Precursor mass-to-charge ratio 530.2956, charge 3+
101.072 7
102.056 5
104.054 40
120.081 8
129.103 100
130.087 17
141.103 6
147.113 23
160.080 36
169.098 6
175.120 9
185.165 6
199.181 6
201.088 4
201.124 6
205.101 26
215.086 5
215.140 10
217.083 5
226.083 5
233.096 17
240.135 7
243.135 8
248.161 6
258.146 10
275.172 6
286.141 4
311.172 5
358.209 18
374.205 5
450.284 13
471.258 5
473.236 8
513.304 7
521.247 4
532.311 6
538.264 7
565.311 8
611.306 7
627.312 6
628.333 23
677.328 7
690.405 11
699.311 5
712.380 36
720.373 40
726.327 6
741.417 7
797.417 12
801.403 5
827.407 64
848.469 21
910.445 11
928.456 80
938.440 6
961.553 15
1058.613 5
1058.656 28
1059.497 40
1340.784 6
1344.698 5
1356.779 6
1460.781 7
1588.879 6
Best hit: KGDIVDIKGMGTVQK (firm, 99%)
Mods: none | Theoretical neutral mass: 1587.8654 Da | Bonds covered: 8 of 14 | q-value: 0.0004 | Species: Mus musculus | Measured neutral mass: 1587.865 Da | Residues the ladder does not order: G2-V5, G9-M10, G11-V13
Interpreted peaks:
101.072 7 immonium Q
102.056 5 unassigned
104.054 40 immonium M
120.081 8 unassigned
129.103 100 y1-H2O
130.087 17 y1-NH3
141.103 6 unassigned
147.113 23 y1
160.080 36 unassigned
169.098 6 b2-NH3
175.120 9 unassigned
185.165 6 unassigned
199.181 6 unassigned
201.088 4 unassigned
201.124 6 unassigned
205.101 26 unassigned
215.086 5 unassigned
215.140 10 unassigned
217.083 5 unassigned
226.083 5 unassigned
233.096 17 unassigned
240.135 7 unassigned
243.135 8 unassigned
248.161 6 unassigned
258.146 10 y2-NH3
275.172 6 y2
286.141 4 internal GDI
311.172 5 unassigned
358.209 18 unassigned
374.205 5 unassigned
450.284 13 unassigned
471.258 5 unassigned
473.236 8 unassigned
513.304 7 b5
521.247 4 unassigned
532.311 6 y5
538.264 7 unassigned
565.311 8 unassigned
611.306 7 b6-NH3
627.312 6 unassigned
628.333 23 b6
677.328 7 unassigned
690.405 11 unassigned
699.311 5 unassigned
712.380 36 unassigned
720.373 40 y7
726.327 6 unassigned
741.417 7 b7
797.417 12 unassigned
801.403 5 unassigned
827.407 64 unassigned
848.469 21 y8
910.445 11 unassigned
928.456 80 unassigned
938.440 6 unassigned
961.553 15 y9
1058.613 5 unassigned
1058.656 28 unassigned
1059.497 40 unassigned
1340.784 6 unassigned
1344.698 5 unassigned
1356.779 6 unassigned
1460.781 7 y14
1588.879 6 p

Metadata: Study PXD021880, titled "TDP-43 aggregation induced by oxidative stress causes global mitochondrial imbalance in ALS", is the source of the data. The analysed material came from Mus musculus. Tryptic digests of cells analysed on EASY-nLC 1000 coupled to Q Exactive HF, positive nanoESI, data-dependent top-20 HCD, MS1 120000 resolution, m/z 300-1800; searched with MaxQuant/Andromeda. Cleaved with trypsin. Mass spectrometer used: Q Exactive HF. Peaks come from MaxQuant's processed lists, in which most multiply charged fragments are given as 1+.